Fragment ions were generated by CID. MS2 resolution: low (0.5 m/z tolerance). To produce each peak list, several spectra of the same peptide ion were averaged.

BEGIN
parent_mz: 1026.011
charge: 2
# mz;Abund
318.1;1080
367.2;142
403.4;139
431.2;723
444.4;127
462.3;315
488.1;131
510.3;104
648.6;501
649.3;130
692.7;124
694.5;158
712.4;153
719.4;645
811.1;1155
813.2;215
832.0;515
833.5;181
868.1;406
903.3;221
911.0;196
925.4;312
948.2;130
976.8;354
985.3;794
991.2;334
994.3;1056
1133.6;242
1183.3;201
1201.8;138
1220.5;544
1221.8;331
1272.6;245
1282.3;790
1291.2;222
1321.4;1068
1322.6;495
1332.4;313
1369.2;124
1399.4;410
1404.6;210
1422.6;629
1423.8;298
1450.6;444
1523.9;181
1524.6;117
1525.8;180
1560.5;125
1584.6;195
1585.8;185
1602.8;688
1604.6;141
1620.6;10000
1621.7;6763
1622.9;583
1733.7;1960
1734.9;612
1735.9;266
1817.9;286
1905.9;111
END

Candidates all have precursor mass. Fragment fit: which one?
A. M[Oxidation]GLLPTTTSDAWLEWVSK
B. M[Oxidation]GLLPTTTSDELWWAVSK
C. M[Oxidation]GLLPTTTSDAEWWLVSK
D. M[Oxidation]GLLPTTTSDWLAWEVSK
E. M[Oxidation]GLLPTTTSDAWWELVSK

It is D, M[Oxidation]GLLPTTTSDWLAWEVSK. b and y ion matches: 12 for A, 11 for B, 11 for C, 16 for D and 11 for E.

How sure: firm
Peak labels: y14 1620.6 | y14 isotope 1621.7 | y15 1733.7 | y14++ 811.1 | b3 318.1 | y11 1321.4 | b4 431.2 | y14-H2O 1602.8 | y6 719.4 | y12 1422.6 | y10 1220.5 | y11 isotope 1322.6 | y4 462.3 | b12 1332.4 | b16 1817.9 | y9 1133.6 | b8-H2O 813.2 | y12-H2O 1404.6